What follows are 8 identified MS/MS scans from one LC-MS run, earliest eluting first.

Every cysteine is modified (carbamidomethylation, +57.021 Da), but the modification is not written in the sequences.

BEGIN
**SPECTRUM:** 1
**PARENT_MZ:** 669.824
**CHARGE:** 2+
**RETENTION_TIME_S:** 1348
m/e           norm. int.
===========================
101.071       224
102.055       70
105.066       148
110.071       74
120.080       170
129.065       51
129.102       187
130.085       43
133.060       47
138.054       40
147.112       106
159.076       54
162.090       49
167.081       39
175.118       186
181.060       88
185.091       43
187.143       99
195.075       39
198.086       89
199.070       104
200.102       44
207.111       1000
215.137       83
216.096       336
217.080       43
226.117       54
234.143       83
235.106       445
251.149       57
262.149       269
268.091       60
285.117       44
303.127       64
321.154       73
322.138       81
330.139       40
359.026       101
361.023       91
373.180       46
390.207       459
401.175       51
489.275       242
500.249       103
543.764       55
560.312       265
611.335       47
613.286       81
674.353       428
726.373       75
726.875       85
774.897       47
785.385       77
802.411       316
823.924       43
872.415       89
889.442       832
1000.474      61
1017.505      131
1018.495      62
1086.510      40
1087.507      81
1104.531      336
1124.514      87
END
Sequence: SFSQSQNAVQSR
Chance of being right: 99%
Modified residues: none
Fragment matches:
* 101.071 = immonium Q
* 120.080 = immonium F
* 175.118 = y(1)
* 198.086 = internal SQ-H2O
* 207.111 = a(2)
* 216.096 = internal SQ
* 235.106 = b(2)
* 262.149 = y(2)
* 285.117 = internal SQS-H2O
* 303.127 = internal SQS
* 322.138 = b(3)
* 330.139 = internal SQN
* 373.180 = y(3)-NH3
* 390.207 = y(3)
* 401.175 = internal SQNA
* 489.275 = y(4)
* 500.249 = y(9)-H2O 2+
* 543.764 = y(10)-H2O 2+
* 560.312 = y(5)
* 674.353 = y(6)
* 785.385 = y(7)-NH3
* 802.411 = y(7)
* 872.415 = y(8)-NH3
* 889.442 = y(8)
* 1000.474 = y(9)-NH3
* 1017.505 = y(9)
* 1087.507 = y(10)-NH3
* 1104.531 = y(10)

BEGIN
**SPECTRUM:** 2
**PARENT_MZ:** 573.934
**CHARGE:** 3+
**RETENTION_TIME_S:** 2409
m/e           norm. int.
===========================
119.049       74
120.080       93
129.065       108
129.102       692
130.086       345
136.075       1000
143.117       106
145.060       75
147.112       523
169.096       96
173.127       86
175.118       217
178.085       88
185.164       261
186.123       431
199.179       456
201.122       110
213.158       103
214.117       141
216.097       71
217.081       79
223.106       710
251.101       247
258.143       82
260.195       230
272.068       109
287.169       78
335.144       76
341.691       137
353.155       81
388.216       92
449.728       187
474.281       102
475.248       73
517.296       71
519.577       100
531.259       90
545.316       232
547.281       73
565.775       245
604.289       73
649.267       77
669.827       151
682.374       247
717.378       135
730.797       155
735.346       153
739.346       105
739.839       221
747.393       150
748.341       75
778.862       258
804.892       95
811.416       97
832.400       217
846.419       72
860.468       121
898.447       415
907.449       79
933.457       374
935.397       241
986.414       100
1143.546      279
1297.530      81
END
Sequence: YSMKEDRYEEEIK
Chance of being right: 90%
Modified residues: none; Protein match: Tropomyosin alpha-3 chain-like (LOC115581997, A0A671UX99)
Fragment matches:
* 129.102 = y(1)-H2O
* 130.086 = y(1)-NH3
* 136.075 = immonium Y
* 147.112 = y(1)
* 223.106 = a(2)
* 251.101 = b(2)
* 260.195 = y(2)
* 519.577 = y(12) 3+
* 669.827 = y(10) 2+
* 730.797 = b(11) 2+
* 735.346 = y(11) 2+
* 778.862 = y(12) 2+
Probably mixed in: SYSEHAWIR (2+, m/z 574.78): y(1) 175.118, y(3) 474.281, y(4) 545.316, y(5) 682.374, y(6) 811.416, y(7) 898.447

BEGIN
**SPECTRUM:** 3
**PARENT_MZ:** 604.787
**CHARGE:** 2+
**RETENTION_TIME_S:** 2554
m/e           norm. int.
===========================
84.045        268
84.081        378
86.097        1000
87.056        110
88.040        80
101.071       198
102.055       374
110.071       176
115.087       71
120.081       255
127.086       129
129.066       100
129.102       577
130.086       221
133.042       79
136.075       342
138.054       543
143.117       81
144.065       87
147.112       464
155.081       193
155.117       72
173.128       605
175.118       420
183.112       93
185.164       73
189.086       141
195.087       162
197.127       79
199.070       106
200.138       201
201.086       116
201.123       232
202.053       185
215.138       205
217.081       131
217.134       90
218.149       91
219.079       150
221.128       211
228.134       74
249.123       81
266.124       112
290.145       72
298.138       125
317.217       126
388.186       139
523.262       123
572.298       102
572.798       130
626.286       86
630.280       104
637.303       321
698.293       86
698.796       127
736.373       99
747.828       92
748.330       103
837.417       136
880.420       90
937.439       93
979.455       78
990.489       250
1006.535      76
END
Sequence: AM(+15.99)GEECVVGIK
Chance of being right: 90%
Modified residues: oxidation on M2; Protein match: Eukaryotic translation initiation factor 5A (eif5a2, A0A671YTM4)
Fragment matches:
* 84.045 = immonium E-H2O
* 84.081 = immonium K-NH3
* 86.097 = immonium L/I
* 102.055 = immonium E
* 129.102 = y(1)-H2O
* 130.086 = y(1)-NH3
* 133.042 = immonium C(cam)
* 147.112 = y(1)
* 155.081 = b(2)-CH4SO
* 219.079 = b(2)
* 317.217 = y(3)
* 990.489 = y(9)

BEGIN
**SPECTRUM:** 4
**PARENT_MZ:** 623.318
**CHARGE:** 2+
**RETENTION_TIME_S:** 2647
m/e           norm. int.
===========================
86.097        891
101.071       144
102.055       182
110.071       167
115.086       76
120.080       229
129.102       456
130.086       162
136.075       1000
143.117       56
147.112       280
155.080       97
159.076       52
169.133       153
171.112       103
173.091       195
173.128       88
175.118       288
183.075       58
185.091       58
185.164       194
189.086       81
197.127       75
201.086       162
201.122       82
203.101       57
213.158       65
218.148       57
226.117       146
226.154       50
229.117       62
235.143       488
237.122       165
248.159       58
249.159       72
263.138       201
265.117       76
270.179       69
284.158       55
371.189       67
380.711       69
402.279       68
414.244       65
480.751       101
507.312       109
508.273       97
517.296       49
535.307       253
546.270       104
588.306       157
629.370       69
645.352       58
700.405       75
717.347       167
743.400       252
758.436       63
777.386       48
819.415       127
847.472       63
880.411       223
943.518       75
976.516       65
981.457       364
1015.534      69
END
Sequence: EAADTLQAVEAK
Chance of being right: 99%
Modified residues: none; Protein match: Exportin-T (XPOT, A0A671WN03)
Fragment matches:
* 86.097 = immonium L/I
* 101.071 = immonium Q
* 102.055 = a(1)
* 129.102 = y(1)-H2O
* 130.086 = y(1)-NH3
* 147.112 = y(1)
* 173.091 = a(2)
* 183.075 = b(2)-H2O
* 201.086 = b(2)
* 201.122 = y(2)-NH3
* 218.148 = y(2)
* 371.189 = internal AVEA
* 517.296 = y(5)
* 645.352 = y(6)
* 758.436 = y(7)
Probably mixed in: GIVEFASKPAAR (2+, m/z 623.35): b(2) 171.112, y(1) 175.118, b(3) 270.179, y(4) 414.244, y(6) 629.370, y(7) 700.405, y(8) 847.472, y(9) 976.516

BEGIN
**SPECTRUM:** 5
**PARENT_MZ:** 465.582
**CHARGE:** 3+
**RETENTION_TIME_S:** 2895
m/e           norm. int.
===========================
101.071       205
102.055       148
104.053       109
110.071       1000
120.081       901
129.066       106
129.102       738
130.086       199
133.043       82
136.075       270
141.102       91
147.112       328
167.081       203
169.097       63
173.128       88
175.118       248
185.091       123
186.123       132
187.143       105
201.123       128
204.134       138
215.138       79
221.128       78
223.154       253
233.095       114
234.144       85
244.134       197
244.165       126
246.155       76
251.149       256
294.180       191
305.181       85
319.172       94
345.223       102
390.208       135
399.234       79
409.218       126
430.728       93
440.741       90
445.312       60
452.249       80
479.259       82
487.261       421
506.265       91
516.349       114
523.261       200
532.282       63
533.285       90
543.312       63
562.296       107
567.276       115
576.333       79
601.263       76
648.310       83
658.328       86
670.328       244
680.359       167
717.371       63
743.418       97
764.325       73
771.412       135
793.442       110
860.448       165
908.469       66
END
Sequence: LSDRWIHPASGR
Chance of being right: 99%
Modified residues: none; Protein match: GTP:AMP phosphotransferase AK3, mitochondrial (AK4, A0A671VDT3)
Fragment matches:
* 110.071 = immonium H
* 173.128 = a(2)
* 175.118 = y(1)
* 201.123 = b(2)
* 244.134 = y(5) 2+
* 319.172 = y(3)
* 390.208 = y(4)
* 487.261 = y(5)
* 658.328 = b(5)
* 743.418 = a(6)
* 771.412 = b(6)
* 908.469 = b(7)

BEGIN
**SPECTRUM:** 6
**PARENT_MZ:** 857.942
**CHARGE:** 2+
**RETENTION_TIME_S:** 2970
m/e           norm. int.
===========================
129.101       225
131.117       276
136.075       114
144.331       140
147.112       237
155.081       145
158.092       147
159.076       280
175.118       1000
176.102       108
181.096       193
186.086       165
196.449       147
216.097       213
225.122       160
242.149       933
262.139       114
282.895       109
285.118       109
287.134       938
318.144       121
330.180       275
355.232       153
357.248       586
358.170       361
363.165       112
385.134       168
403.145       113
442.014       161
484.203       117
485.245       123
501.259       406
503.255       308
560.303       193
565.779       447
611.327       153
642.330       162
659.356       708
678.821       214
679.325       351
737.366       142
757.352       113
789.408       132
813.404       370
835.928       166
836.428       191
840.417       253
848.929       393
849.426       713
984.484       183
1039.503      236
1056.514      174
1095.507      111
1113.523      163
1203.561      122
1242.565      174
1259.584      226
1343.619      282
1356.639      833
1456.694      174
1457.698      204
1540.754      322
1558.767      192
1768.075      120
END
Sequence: LQLTEENLDRAQER
Chance of being right: 99%
Modified residues: none; Protein match: Tropomyosin alpha-3 chain-like (LOC115581997, A0A671UX99)
Fragment matches:
* 158.092 = y(1)-NH3
* 175.118 = y(1)
* 225.122 = b(2)-NH3
* 242.149 = b(2)
* 287.134 = y(2)-NH3
* 355.232 = b(3)
* 485.245 = y(4)-H2O
* 501.259 = y(8) 2+
* 503.255 = y(4)
* 565.779 = y(9) 2+
* 642.330 = b(11) 2+
* 659.356 = y(5)
* 737.366 = y(12) 2+
* 757.352 = y(6)-NH3
* 848.929 = parent-H2O 2+
* 849.426 = parent-NH3 2+
* 984.484 = y(8)-NH3
* 1056.514 = b(9)
* 1113.523 = y(9)-NH3
* 1242.565 = y(10)-NH3
* 1259.584 = y(10)
* 1343.619 = y(11)-NH3
* 1456.694 = y(12)-NH3
* 1457.698 = y(12)-NH3 iso1
* 1540.754 = b(13)

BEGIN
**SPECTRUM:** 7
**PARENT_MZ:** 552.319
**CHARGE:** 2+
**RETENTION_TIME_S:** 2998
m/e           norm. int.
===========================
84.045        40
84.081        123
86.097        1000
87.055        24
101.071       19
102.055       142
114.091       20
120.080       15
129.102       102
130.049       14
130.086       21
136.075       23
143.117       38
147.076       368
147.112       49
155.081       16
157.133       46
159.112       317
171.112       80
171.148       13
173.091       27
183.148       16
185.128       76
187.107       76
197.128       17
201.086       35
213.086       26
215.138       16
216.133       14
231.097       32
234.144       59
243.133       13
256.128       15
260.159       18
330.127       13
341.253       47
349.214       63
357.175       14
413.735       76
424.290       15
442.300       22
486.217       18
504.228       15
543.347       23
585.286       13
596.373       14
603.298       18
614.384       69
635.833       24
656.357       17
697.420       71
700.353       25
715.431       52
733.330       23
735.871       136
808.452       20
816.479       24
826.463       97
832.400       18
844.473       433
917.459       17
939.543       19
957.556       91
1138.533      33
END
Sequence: KLVTTATEIAG
Chance of being right: 99%
Modified residues: none; Protein match: Adenylyl cyclase-associated protein (CAP1, A0A671U7N5)
Fragment matches:
* 84.045 = immonium E-H2O
* 84.081 = immonium K-NH3
* 86.097 = immonium L/I
* 102.055 = immonium E
* 147.076 = y(2)
* 155.081 = internal TA-H2O
* 157.133 = internal IA-CO
* 173.091 = internal TA
* 185.128 = internal IA
* 213.086 = internal TE-H2O
* 215.138 = internal EI-CO
* 231.097 = internal TE
* 243.133 = internal EI
* 260.159 = y(3)
* 341.253 = b(3)
* 349.214 = b(7)-H2O 2+
* 413.735 = b(8)-H2O 2+
* 424.290 = b(4)-H2O
* 442.300 = b(4)
* 543.347 = b(5)
* 596.373 = b(6)-H2O
* 614.384 = b(6)
* 697.420 = b(7)-H2O
* 715.431 = b(7)
* 816.479 = a(8)
* 826.463 = b(8)-H2O
* 844.473 = b(8)
* 939.543 = b(9)-H2O
* 957.556 = b(9)

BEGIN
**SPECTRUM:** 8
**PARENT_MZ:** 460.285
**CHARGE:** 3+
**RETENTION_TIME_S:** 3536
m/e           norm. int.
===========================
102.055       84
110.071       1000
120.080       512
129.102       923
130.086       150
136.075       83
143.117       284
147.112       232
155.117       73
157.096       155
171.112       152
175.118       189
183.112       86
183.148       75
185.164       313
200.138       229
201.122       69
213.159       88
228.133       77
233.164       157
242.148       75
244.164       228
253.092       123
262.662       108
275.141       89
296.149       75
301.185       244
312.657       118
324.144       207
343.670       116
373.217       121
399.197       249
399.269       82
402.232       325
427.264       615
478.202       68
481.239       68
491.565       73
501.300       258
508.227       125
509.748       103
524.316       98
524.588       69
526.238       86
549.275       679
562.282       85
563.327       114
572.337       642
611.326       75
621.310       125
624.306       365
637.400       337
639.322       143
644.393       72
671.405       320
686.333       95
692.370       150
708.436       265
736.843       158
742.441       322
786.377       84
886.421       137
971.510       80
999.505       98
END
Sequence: KAGVAPLAVAVTGPK
Chance of being right: 99%
Modified residues: none; Protein match: Filamin B (FLNB, A0A671XTP3)
Fragment matches:
* 120.080 = b(3)-H2O 2+
* 129.102 = y(1)-H2O
* 130.086 = y(1)-NH3
* 147.112 = y(1)
* 183.112 = b(2)-NH3
* 200.138 = b(2)
* 228.133 = internal AGV
* 242.148 = y(5)-H2O 2+
* 244.164 = y(2)
* 262.662 = b(6) 2+
* 301.185 = y(3)
* 399.269 = a(5)
* 402.232 = y(4)
* 427.264 = b(5)
* 501.300 = y(5)
* 524.316 = b(6)
* 572.337 = y(6)
* 637.400 = b(7)
* 671.405 = y(7)
* 708.436 = b(8)
* 742.441 = y(8)
Probably mixed in: HWTTLIPQHDK (3+, m/z 459.24): b(2) 324.144, y(3) 399.197, b(4) 526.238, y(5) 624.306, b(5) 639.322

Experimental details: Sample species: Sparus aurata. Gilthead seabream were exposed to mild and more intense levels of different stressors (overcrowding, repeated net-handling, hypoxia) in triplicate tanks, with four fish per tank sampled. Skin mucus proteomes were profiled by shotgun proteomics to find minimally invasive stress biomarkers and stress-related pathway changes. Conditions of this sample: material: skin mucus; treatment: hypoxia. Digestion protease: trypsin. Mass spectrometer: Q Exactive.